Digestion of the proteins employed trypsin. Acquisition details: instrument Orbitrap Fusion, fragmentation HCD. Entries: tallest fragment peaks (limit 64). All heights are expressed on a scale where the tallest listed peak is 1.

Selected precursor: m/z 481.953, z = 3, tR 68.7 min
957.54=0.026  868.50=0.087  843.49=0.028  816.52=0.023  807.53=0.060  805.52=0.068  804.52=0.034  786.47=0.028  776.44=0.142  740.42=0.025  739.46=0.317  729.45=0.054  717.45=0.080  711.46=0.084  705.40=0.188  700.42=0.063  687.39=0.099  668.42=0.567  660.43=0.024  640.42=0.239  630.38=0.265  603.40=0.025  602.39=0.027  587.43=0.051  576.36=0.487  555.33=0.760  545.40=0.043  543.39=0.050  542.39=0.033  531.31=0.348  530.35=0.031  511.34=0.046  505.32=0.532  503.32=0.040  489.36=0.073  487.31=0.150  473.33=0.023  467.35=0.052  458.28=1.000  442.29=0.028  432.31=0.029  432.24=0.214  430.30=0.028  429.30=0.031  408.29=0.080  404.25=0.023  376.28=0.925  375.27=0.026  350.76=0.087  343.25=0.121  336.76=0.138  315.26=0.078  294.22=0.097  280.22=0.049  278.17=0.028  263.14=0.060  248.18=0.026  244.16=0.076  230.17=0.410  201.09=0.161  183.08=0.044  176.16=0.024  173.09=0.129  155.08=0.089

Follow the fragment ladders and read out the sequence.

Since the precursor at m/z 481.953 has charge 3+, its neutral mass is 1442.837 Da.

y ladder as read from the C-terminus, with water plus a proton (19.018) as the base:
y1 376.28: +357.26 = K(+229.16)
y2 505.32: +129.04 = E
y3 576.36: +71.04 = A
y4 705.40: +129.04 = E
y5 776.44: +71.04 = A
Remainder from the last y ion to MH+: 667.40 = residues not identified by this step

b ions read from the N-terminal end; the starting point is a proton (1.007):
b1 343.25: +342.24 = L/I with the terminal +229.16
b2 458.28: +115.03 = D
b3 555.33: +97.05 = P
b4 668.42: +113.09 = L/I
b5 739.46: +71.04 = A
b6 868.50: +129.04 = E
The whole peptide (MH+ - H2O) lies 557.33 above the last b ion, matching residues not identified by this step

Match: [TMT6plex]-LDPLAEAEK[TMT6plex], calculated mass 1442.839 Da. The masses do not tell L from I, so that choice is not read from the ladders.

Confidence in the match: 99%
Assigned peaks: int AE-CO at 173.09, int AE-H2O at 183.08, int AE at 201.09, intact tag at 230.17, y2-H2O²⁺ at 244.16, a1 at 315.26, b1 at 343.25, y1 at 376.28, b2 at 458.28, y2-H2O at 487.31, y2 at 505.32, b3 at 555.33, y3 at 576.36, a4 at 640.42, b4 at 668.42, y4-H2O at 687.39, y4 at 705.40, a5 at 711.46, b5 at 739.46, y5 at 776.44, b6 at 868.50